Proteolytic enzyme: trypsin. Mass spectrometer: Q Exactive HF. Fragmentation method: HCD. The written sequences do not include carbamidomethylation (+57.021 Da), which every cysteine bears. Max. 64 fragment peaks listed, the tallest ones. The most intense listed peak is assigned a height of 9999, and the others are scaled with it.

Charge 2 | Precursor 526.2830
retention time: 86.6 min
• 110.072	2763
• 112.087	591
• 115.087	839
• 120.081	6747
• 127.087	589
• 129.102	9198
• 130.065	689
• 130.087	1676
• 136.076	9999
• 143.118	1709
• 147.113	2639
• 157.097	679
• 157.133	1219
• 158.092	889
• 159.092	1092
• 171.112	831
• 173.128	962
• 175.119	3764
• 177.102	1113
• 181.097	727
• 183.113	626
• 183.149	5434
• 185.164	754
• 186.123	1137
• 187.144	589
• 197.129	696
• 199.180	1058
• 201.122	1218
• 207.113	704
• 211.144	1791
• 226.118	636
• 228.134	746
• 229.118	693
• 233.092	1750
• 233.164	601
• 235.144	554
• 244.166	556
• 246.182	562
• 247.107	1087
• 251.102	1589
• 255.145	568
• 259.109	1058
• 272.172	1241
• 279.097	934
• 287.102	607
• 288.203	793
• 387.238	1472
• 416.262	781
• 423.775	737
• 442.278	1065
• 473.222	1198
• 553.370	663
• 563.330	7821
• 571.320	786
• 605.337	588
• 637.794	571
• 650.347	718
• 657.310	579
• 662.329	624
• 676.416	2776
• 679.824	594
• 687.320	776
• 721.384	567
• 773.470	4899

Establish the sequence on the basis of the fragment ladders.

A precursor at m/z 526.2830 with charge 2+ means a neutral mass of 1050.551 Da.

Start at 19.018 (water plus a proton) and follow the y series from the C-terminus:
y1 175.119: +156.101 = R
y2 288.203: +113.084 = L/I
y3 416.262: +128.059 = Q
y4 563.330: +147.068 = F
y5 676.416: +113.086 = L/I
y6 773.470: +97.054 = P
Gap from the last y ion to MH+: 278.09 = a gap that may be D + Y, or M + M(+15.99) (this step gives no order)

These singly charged ions give only part of the sequence: [gap 278.09]PLFQLR. L stands for leucine or isoleucine, which have the same mass.

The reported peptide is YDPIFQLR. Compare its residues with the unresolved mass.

The gap of 278.09 is YD, calculated 278.090.
Whole peptide: calculated 1050.550 Da, measured 1050.551.

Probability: 99%
Matched peaks: 112.087 immonium R-NH3, 120.081 immonium F, 136.076 immonium Y, 158.092 y1-NH3, 175.119 y1, 183.149 int. PI-CO, 211.144 int. PI, 251.102 a2, 279.097 b2, 288.203 y2, 387.238 y6 2+, 416.262 y3, 563.330 y4, 676.416 y5, 773.470 y6